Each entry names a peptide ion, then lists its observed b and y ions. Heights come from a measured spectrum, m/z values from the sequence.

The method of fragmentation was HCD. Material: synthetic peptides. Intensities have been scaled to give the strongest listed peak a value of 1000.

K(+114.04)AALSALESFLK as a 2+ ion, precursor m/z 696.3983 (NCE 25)
(147.113 90)[y1] (260.197 70)[y2] (314.182 550)[b2] (385.219 520)[b3] (407.265 50)[y3] (449.753 10)[b8²⁺] (493.269 20)[b9²⁺] (494.297 150)[y4]
(498.303 460)[b4] (566.803 20)[b10²⁺] (585.336 120)[b5] (623.340 120)[y5] (656.373 80)[b6] (736.424 130)[y6] (769.457 80)[b7] (807.461 210)[y7]
(894.493 660)[y8] (898.499 90)[b8] (985.531 50)[b9] (1007.577 500)[y9] (1078.614 1000)[y10] (1132.600 70)[b10] (1149.651 170)[y11] (1245.684 80)[b11]

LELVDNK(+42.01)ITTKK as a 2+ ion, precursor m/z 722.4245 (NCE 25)
(147.113 100)[y1] (243.134 530)[b2] (275.208 50)[y2] (356.218 360)[b3] (376.255 60)[y3] (437.771 20)[y7²⁺] (455.286 100)[b4] (477.303 180)[y4]
(495.285 20)[y8²⁺] (544.819 170)[y9²⁺] (570.313 90)[b5] (590.387 80)[y5] (601.361 1000)[y10²⁺] (665.882 300)[y11²⁺] (760.493 60)[y6] (854.462 30)[b7]
(874.536 220)[y7] (967.546 50)[b8] (989.563 570)[y8] (1068.594 20)[b9] (1088.631 370)[y9] (1169.641 20)[b10] (1201.715 290)[y10] (1297.736 30)[b11]

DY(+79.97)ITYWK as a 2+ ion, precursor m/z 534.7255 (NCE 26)
(147.113 230)[y1] (333.192 450)[y2] (359.064 1000)[b2] (472.148 210)[b3] (496.255 360)[y3] (573.196 150)[b4] (597.303 760)[y4] (710.387 680)[y5]
(736.259 30)[b5] (922.338 30)[b6] (953.417 60)[y6]

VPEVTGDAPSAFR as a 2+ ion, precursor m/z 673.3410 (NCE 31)
(175.119 50)[y1] (197.128 180)[b2] (322.187 20)[y2] (326.171 660)[b3] (425.239 110)[b4] (480.257 10)[y4] (526.287 30)[b5] (577.309 250)[y5]
(623.807 760)[y12²⁺] (648.346 460)[y6] (698.336 20)[b7] (763.373 110)[y7] (820.395 480)[y8] (921.442 1000)[y9] (1020.511 490)[y10] (1149.553 370)[y11]
(1246.606 70)[y12]